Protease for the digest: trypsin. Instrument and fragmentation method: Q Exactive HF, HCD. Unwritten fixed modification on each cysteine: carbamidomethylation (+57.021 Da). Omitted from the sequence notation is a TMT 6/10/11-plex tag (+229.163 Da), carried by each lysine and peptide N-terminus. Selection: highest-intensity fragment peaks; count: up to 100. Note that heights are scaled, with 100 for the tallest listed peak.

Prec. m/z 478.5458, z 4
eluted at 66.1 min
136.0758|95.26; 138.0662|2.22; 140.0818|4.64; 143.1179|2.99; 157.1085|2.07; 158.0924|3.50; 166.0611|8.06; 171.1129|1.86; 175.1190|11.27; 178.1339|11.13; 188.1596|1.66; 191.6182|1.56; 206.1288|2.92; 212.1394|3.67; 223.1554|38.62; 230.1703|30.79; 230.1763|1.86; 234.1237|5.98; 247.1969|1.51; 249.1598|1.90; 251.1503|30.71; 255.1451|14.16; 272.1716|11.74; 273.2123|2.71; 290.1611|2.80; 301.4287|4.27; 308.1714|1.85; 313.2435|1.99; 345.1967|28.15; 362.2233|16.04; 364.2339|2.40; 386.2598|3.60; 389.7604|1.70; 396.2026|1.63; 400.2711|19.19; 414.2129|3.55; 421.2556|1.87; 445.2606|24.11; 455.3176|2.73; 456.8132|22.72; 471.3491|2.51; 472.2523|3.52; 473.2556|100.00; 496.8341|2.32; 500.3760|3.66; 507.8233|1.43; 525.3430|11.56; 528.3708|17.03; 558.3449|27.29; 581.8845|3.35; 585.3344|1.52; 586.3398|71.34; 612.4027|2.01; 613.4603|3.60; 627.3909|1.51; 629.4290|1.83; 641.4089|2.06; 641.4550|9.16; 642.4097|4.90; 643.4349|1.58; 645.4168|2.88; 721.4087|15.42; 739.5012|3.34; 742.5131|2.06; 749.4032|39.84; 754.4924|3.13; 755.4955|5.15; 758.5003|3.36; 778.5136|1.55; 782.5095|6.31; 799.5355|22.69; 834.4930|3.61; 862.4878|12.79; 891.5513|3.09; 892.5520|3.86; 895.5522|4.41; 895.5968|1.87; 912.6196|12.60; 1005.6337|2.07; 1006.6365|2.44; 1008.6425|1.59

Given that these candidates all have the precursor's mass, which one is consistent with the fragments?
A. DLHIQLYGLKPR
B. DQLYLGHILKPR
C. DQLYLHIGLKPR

The answer is DQLYLHIGLKPR, option C.

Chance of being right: 0.99
Peak identities: 473.2556 [b2] | 136.0758 [Imm-Y] | 586.3398 [b3] | 749.4032 [b4] | 223.1554 [internal-LH-CO] | 230.1703 [whole tag] | 251.1503 [internal-LH] | 345.1967 [b1] | 558.3449 [a3] | 445.2606 [a2] | 456.8132 [y6++] | 799.5355 [y5] | 400.2711 [y5++] | 528.3708 [internal-GLK] | 721.4087 [a4] | 255.1451 [y2-NH3] | 862.4878 [b5] | 912.6196 [y6] | 272.1716 [y2] | 525.3430 [y7++] | 175.1190 [y1] | 641.4550 [internal-IGLK] | 782.5095 [y5-NH3] | 834.4930 [a5] | 414.2129 [internal-YLH] | 158.0924 [y1-NH3] | 581.8845 [y8++] | 143.1179 [internal-IG-CO] | 455.3176 [internal-KP] | 471.3491 [internal-LK] | 364.2339 [internal-LHI] | 157.1085 [y1-H2O] | 742.5131 [y4] | 612.4027 [y3-NH3] | 895.5968 [y6-NH3] | 421.2556 [internal-LHIG] | 171.1129 [internal-IG] | 308.1714 [internal-HIG] | 629.4290 [y3] | 585.3344 [b8++]